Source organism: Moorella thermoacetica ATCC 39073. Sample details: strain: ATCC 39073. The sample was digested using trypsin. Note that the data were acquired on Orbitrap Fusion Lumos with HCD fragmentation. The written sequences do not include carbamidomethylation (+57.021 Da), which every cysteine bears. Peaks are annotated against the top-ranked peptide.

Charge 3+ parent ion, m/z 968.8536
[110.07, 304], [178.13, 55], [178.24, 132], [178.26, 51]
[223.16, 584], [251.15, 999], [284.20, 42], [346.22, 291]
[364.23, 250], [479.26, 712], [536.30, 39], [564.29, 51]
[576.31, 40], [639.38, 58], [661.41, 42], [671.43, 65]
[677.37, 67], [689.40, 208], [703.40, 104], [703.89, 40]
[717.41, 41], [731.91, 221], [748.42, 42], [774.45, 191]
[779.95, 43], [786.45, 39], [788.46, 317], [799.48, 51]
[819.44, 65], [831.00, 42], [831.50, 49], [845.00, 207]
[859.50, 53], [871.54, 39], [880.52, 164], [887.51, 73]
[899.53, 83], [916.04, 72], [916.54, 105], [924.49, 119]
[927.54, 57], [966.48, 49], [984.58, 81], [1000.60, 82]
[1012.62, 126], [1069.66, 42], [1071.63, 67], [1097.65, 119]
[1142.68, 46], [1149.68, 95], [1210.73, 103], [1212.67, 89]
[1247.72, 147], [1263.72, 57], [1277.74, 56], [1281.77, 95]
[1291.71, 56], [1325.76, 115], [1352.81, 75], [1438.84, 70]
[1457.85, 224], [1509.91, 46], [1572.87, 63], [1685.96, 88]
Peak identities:
859.50: y8
966.48: b10
1291.71: b13 +LLV
1263.72: a13
Interpretation: RPAGGGPPEFLLVPAAETGIDGDLVVTQK
Assignment confidence: low, 60%